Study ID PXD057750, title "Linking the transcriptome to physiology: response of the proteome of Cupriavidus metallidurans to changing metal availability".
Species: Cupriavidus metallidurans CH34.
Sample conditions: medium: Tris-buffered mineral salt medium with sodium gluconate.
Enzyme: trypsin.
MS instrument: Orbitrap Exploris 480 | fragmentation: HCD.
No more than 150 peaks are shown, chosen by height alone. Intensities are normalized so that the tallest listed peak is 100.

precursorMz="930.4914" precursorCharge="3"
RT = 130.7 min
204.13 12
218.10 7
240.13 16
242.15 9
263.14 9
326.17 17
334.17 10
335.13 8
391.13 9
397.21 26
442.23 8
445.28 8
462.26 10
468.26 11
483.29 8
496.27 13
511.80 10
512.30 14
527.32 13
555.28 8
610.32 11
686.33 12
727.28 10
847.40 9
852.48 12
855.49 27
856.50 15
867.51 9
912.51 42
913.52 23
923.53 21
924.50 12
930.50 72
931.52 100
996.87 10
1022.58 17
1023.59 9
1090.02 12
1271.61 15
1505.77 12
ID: IDK[Carbamidomethyl]LPEVAVVYAYGNMNPAAIDAAVK
Confidence: speculative
Competing matches: [Carbamidomethyl]-IDKLPEVAVVYAYGNMNPAAIDAAVK [speculative]
The fragments leave the site open.
What each peak is for the first candidate: 240.13 [PAA internal], 242.15 [AAV internal], 326.17 [PEV internal], 397.21 [b3-NH3], 462.26 [b8++], 496.27 [PEVAV internal], 511.80 [b9++], 527.32 [b4], 852.48 [b7], 855.49 [y9], 856.50 [y9 isotope], 923.53 [b8], 924.50 [parent-H2O+++], 1022.58 [b9], 1023.59 [b9 isotope], 1505.77 [y15]